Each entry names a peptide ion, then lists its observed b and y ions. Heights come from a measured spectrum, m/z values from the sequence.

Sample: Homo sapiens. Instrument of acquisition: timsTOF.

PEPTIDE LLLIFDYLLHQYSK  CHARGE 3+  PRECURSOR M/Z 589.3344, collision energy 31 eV
```
* 340.259|315 b3
* 657.330|999 y10(2+)
* 662.326|592 y5
* 713.872|284 y11(2+)
* 770.414|415 y12(2+)
* 775.410|369 y6
* 888.494|338 y7
* 1051.557|753 y8
* 1313.652|338 y10
* 1426.737|254 y11
```

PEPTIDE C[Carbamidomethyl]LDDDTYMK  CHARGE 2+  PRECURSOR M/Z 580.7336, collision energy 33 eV
```
* 274.122|108 b2
* 278.153|261 y2
* 389.149|181 b3
* 441.217|185 y3
* 504.176|150 b4
* 542.264|85 y4
* 619.203|108 b5
* 657.291|97 y5
* 772.318|195 y6
* 883.314|153 b7
* 887.345|999 y7
* 1000.429|168 y8
```

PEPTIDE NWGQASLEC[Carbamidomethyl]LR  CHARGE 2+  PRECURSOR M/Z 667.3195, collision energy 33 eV
```
* 301.130|578 b2
* 358.151|497 b3
* 486.210|225 b4
* 557.247|254 b5
* 577.276|566 y4
* 690.360|820 y5
* 777.392|762 y6
* 848.429|508 y7
* 886.405|271 b8
* 976.488|266 y8
* 1033.510|999 y9
* 1159.520|300 b10
```

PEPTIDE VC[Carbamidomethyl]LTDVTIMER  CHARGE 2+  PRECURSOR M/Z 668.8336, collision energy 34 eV
```
* 304.162|318 y2
* 435.202|566 y3
* 474.238|388 b4
* 548.286|242 y4
* 589.265|541 b5
* 649.334|999 y5
* 748.402|554 y6
* 789.381|165 b7
* 863.429|541 y7
* 964.477|503 y8
* 1077.561|694 y9
* 1237.592|414 y10
```

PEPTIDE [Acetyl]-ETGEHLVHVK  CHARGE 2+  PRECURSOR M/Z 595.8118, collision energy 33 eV
```
* 246.181|695 y2
* 383.240|654 y3
* 482.309|409 y4
* 595.393|269 y5
* 596.231|999 b5
* 709.315|169 b6
* 732.452|304 y6
* 808.384|327 b7
* 861.494|450 y7
* 918.516|350 y8
* 945.442|380 b8
* 1019.563|222 y9
```

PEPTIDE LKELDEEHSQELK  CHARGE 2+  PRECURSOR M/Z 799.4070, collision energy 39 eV
```
* 242.186|737 b2
* 260.197|951 y2
* 371.229|388 b3
* 389.239|281 y3
* 484.313|844 b4
* 517.298|572 y4
* 599.340|524 b5
* 604.330|349 y5
* 728.383|999 b6
* 741.389|727 y6
* 857.425|766 b7
* 870.432|562 y7
* 994.484|543 b8
* 999.474|388 y8
* 1081.516|446 b9
* 1114.501|708 y9
* 1209.575|446 b10
* 1227.585|485 y10
* 1338.617|417 b11
* 1356.628|824 y11
```